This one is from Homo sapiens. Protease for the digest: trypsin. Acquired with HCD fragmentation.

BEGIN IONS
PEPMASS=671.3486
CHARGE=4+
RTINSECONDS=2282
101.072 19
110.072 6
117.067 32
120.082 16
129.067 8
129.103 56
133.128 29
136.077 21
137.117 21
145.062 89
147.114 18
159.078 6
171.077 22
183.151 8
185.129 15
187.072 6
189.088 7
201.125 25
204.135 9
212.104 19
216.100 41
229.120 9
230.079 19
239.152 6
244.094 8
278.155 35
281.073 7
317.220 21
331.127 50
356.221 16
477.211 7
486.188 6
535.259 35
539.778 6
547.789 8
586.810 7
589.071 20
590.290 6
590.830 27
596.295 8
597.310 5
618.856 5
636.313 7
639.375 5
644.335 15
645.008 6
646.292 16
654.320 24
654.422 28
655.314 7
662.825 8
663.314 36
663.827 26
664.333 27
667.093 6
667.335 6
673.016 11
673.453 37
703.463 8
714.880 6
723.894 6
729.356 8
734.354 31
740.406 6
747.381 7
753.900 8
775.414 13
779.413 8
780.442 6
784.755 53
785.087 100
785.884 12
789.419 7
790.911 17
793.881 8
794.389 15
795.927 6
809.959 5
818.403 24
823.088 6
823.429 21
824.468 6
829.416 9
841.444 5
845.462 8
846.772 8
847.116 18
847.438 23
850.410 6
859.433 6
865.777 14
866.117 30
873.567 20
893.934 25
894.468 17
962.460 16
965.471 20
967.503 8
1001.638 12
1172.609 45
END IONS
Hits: {"SGADPNLKNKNDQKPLDLAQGAEMK": "secure"}
PTMs: none; Mass error: +7.8 ppm; Intensity explained: 46%; Bond coverage: 15 of 24; Protein: Oxysterol-binding protein-related protein 1 (OSBPL1A, Q9BXW6); Organism: Homo sapiens
Fragment ions:
* 147.114 = y1
* 278.155 = y2
* 535.259 = y5
* 663.314 = y6
* 734.354 = y7
* 847.438 = y8
* 962.460 = y9
* 1172.609 = y11
* 586.810 = y11^2
* 714.880 = y13^2
* 829.416 = y15^2
* 784.755 = y21^3
* 823.088 = y22^3
* 846.772 = y23^3
* 865.777 = y24^3
* 145.062 = b2
* 216.100 = b3
* 331.127 = b4
* 655.314 = b7
* 129.103 = y1-H2O
* 646.292 = y6-NH3
* 747.381 = b14-NH3^2
* 117.067 = a2
* 667.093 = precursor-NH3^4
* 244.094 = internal GAD
* 101.072 = Imm-Q
* 785.087 = y21^3 13C
* 866.117 = y24^3 13C